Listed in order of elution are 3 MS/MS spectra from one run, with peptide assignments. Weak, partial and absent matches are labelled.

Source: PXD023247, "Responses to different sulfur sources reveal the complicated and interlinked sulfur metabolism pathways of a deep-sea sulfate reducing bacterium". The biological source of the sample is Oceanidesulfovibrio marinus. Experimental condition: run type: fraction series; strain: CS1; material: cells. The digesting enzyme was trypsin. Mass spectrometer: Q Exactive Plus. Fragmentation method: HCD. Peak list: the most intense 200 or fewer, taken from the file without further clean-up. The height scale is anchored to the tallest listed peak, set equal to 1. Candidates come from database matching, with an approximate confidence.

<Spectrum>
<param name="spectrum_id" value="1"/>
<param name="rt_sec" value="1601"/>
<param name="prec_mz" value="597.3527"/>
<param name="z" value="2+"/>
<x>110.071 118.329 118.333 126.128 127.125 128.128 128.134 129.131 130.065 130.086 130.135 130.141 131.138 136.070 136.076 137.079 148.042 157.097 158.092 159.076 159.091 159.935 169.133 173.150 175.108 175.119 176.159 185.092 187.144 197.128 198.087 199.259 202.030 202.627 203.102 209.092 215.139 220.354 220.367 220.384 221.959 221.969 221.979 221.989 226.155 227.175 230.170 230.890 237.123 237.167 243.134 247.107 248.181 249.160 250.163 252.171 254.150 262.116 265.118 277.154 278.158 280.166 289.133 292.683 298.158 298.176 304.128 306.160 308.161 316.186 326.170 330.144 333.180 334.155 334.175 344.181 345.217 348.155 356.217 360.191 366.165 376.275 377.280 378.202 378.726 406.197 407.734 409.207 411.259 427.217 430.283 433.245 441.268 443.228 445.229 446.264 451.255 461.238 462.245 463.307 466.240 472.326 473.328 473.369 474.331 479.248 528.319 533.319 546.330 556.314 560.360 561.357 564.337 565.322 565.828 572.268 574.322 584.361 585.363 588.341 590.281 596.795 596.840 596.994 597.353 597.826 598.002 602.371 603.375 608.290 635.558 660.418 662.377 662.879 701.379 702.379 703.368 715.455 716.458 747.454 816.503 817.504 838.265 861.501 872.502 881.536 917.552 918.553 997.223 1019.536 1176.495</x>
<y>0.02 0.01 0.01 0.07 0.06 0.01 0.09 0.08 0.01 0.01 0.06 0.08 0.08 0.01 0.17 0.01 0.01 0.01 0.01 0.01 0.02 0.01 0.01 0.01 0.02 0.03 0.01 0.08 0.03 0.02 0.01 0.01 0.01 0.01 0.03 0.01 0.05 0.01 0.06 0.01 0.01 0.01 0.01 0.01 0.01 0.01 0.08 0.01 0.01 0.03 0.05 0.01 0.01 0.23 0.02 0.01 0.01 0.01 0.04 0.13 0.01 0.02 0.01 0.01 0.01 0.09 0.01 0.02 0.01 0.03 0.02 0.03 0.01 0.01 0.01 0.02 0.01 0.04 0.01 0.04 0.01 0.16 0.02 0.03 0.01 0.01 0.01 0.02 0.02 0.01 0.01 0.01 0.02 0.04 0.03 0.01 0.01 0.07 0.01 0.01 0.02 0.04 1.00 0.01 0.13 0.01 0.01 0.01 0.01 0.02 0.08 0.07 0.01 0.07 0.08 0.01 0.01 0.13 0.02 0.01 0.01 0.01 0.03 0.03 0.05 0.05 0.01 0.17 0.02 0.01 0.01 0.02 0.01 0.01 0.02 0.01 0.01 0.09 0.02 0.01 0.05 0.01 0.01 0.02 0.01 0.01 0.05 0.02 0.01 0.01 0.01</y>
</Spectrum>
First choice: LYTTLEPK(tmt) - very high, 99%
Modified residues: a TMT 6/10/11-plex tag on K8 | Precursor error: +0.2 ppm | Bond coverage: 6 of 7 | Order not shown by the fragments: L1-Y2
Assignments: y1 (376.28), y2 (473.33), y3 (602.37), y4 (715.46), y5 (816.50), y6 (917.55), b2 (277.15), b3 (378.20), b4 (479.25), y3-H2O (584.36), b3-H2O (360.19), b4-H2O (461.24), b5-H2O (574.32), b6-H2O (703.37), a2 (249.16), a4 (451.26), p-H2O^2 (588.34), p^2 (597.35), TT-CO internal (175.11), TT-H2O internal (185.09), TL-CO internal (187.14), TL-H2O internal (197.13), TT internal (203.10), TL internal (215.14), YT-CO internal (237.12), LE internal (243.13), YT-H2O internal (247.11), YT internal (265.12), TTL-H2O internal (298.18), TTL internal (316.19), TLE-H2O internal (326.17), TLE internal (344.18), YTT-H2O internal (348.16), YTT internal (366.17), TTLE internal (445.23), imm. Y (136.08), cleaved tag (230.17), tag reporter (126.13), tag reporter (127.13), tag reporter (128.13), tag reporter (128.13), tag reporter (129.13), tag reporter (130.14), tag reporter (130.14), tag reporter (131.14), imm. Y 13C (137.08), a2 13C (250.16), b2 13C (278.16), y1 13C (377.28), b4-H2O 13C (462.25), y2 13C (474.33), y3-H2O 13C (585.36), y3 13C (603.38), y4 13C (716.46), y5 13C (817.50), y6 13C (918.55)

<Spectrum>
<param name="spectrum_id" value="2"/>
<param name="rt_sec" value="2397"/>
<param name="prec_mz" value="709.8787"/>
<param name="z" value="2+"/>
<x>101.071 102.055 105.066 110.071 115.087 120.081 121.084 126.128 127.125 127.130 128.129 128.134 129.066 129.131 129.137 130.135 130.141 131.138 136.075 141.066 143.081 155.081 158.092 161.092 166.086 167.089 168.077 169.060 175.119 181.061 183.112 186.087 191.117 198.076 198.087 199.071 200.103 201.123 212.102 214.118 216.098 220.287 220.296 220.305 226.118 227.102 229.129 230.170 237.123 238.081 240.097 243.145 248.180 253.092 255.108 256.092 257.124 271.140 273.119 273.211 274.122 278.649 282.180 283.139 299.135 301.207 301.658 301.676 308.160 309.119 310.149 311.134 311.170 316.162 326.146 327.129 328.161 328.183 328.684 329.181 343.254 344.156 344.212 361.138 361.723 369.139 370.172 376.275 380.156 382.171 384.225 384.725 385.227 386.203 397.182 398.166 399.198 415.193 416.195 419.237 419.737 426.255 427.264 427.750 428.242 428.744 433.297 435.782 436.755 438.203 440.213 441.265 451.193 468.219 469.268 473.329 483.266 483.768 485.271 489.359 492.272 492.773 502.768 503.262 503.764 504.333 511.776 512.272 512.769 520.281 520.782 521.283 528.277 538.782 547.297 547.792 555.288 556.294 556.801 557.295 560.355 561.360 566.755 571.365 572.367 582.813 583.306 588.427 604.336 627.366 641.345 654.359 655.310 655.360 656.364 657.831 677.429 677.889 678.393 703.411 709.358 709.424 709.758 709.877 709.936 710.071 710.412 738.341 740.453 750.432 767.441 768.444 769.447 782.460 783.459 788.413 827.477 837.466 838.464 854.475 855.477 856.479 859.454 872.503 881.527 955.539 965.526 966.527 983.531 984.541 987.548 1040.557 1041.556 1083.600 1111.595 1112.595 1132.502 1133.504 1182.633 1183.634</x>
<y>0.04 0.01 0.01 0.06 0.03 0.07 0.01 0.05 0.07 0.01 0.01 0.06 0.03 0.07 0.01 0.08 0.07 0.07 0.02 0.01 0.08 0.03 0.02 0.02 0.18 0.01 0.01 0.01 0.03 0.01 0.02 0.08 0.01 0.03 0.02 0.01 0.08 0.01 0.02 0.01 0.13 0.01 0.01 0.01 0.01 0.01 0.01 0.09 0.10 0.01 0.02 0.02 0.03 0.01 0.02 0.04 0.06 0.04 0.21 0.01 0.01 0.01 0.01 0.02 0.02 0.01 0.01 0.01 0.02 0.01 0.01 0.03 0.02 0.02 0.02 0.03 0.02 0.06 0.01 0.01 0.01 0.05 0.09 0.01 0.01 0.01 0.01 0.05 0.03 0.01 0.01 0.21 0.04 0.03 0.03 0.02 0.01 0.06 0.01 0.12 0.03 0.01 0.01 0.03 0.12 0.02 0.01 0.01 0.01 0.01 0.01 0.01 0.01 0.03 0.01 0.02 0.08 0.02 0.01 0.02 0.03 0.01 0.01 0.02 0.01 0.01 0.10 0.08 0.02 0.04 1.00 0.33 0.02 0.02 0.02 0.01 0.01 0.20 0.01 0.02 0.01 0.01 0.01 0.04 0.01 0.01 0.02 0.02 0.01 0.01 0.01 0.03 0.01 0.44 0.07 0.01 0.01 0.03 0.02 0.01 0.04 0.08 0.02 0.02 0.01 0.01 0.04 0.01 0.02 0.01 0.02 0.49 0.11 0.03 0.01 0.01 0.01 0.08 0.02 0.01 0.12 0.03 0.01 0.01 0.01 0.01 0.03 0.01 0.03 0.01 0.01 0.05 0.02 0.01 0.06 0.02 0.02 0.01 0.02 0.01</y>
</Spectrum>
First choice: (tmt)-NPDVISQGAAAF - very high, 99%
Modified residues: a TMT 6/10/11-plex tag on the N-terminus | Precursor error: +1.7 ppm | Bond coverage: 11 of 11 | Order not shown by the fragments: none
Assignments: y1 (166.09), y2 (237.12), y3 (308.16), b1 (344.21), b2 (441.27), b3 (556.29), b4 (655.36), b5 (768.44), b6 (855.48), b7 (983.53), b8 (1040.56), b9 (1111.60), b10 (1182.63), b5-H2O (750.43), b6-H2O (837.47), b7-H2O (965.53), a4 (627.37), a5 (740.45), a6 (827.48), a7 (955.54), a9 (1083.60), p^2 (709.88), GAA internal (200.10), AAA internal (214.12), SQG-H2O internal (255.11), QGA internal (257.12), GAAA internal (271.14), SQG internal (273.12), ISQ-H2O internal (311.17), QGAA internal (328.16), DVI internal (328.18), ISQ internal (329.18), SQGA internal (344.16), ISQG internal (386.20), PDVIS internal (512.27), imm. Q (101.07), imm. F (120.08), cleaved tag (230.17), tag reporter (126.13), tag reporter (127.13), tag reporter (127.13), tag reporter (128.13), tag reporter (128.13), tag reporter (129.13), tag reporter (129.14), tag reporter (130.14), tag reporter (130.14), tag reporter (131.14), imm. F 13C (121.08), y1 13C (167.09), SQG internal 13C (274.12), b3 13C (557.30), b4 13C (656.36), b5 13C (769.45), b6-H2O 13C (838.46), b6 13C (856.48), b7-H2O 13C (966.53), b7 13C (984.54), b8 13C (1041.56), b9 13C (1112.60), b10 13C (1183.63)

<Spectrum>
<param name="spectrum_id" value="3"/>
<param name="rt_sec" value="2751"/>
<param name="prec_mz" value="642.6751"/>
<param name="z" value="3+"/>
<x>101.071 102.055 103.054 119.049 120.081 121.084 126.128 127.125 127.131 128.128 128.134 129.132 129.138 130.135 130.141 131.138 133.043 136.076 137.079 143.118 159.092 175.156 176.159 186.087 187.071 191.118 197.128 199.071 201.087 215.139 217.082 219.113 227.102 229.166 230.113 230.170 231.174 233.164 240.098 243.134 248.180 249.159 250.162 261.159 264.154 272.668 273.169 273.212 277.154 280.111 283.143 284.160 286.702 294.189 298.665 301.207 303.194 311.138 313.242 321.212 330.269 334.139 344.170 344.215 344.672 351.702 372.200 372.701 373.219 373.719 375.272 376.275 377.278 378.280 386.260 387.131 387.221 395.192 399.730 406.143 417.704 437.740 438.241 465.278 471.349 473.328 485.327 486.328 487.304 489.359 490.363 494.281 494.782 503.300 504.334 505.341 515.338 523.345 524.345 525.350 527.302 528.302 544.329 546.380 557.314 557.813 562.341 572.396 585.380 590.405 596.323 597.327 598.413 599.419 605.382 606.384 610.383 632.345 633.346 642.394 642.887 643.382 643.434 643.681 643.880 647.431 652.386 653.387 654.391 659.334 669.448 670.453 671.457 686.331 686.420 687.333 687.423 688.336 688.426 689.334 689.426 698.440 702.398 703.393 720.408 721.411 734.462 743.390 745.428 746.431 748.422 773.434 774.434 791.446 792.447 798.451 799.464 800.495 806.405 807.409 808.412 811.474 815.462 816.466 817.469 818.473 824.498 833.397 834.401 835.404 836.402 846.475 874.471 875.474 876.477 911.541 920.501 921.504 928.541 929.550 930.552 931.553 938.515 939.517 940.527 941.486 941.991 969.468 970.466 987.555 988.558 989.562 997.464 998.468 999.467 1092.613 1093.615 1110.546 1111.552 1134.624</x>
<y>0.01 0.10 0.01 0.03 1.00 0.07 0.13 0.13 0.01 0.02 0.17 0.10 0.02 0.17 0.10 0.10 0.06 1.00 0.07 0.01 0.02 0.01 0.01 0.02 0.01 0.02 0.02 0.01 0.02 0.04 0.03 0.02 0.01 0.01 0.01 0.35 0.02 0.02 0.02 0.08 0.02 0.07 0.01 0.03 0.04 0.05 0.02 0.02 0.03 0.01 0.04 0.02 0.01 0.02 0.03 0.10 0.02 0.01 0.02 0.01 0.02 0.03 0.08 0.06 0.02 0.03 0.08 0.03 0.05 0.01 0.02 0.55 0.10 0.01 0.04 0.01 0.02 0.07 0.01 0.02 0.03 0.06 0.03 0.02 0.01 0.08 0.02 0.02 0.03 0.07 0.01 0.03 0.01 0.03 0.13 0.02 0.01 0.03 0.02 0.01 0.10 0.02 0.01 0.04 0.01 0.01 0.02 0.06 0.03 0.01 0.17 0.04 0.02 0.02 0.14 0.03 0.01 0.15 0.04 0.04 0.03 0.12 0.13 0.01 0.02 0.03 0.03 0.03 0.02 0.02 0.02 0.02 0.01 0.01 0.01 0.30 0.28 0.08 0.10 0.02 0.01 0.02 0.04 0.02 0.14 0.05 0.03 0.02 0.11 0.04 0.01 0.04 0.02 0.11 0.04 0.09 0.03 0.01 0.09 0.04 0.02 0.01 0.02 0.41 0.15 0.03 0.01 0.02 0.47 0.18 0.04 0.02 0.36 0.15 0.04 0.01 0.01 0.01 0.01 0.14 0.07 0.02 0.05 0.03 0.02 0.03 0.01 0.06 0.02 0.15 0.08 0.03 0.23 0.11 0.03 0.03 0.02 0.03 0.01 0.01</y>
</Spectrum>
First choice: (tmt)-APEC(cam)FYIED(-h2o)TLK(tmt) - low, 60%; or (tmt)-APEC(cam)FYIEDT(-h2o)LK(tmt) - very low, 30%
Assignments for the leading candidate: y1 (376.28), y2 (489.36), y3 (590.41), y4 (687.42), y4^2 (344.22), y5 (816.47), y6 (929.55), y6^2 (465.28), y7 (1092.61), b1 (301.21), b3 (527.30), b4 (687.33), b5 (834.40), b6 (997.46), b7 (1110.55), y2-H2O (471.35), y3-H2O (572.40), y3-H2O^2 (286.70), y5-H2O (798.45), y5-H2O^2 (399.73), y6-H2O (911.54), a1 (273.21), a4 (659.33), a5 (806.41), a6 (969.47), TL-H2O internal (197.13), D(-h2o)T internal (199.07), TL internal (215.14), PE internal (227.10), IE internal (243.13), YI-CO internal (249.16), YI internal (277.15), FY-CO internal (283.14), FY internal (311.14), PEC(cam) internal (387.13), imm. E (102.06), imm. F (120.08), imm. C(cam) (133.04), imm. Y (136.08), cleaved tag (230.17), tag reporter (126.13), tag reporter (127.13), tag reporter (127.13), tag reporter (128.13), tag reporter (128.13), tag reporter (129.13), tag reporter (129.14), tag reporter (130.14), tag reporter (130.14), tag reporter (131.14), imm. F 13C (121.08), imm. Y 13C (137.08), cleaved tag 13C (231.17), YI-CO internal 13C (250.16), y1 13C (377.28), y1 13C2 (378.28), y2 13C (490.36), b3 13C (528.30), b4 13C (688.34), y4 13C (688.43), b4 13C2 (689.33), y4 13C2 (689.43), a5 13C (807.41), a5 13C2 (808.41), y5 13C (817.47), y5 13C2 (818.47), b5 13C (835.40), b5 13C2 (836.40), y6 13C (930.55), y6 13C2 (931.55), a6 13C (970.47), b6 13C (998.47), b6 13C2 (999.47), y7 13C (1093.62), b7 13C (1111.55)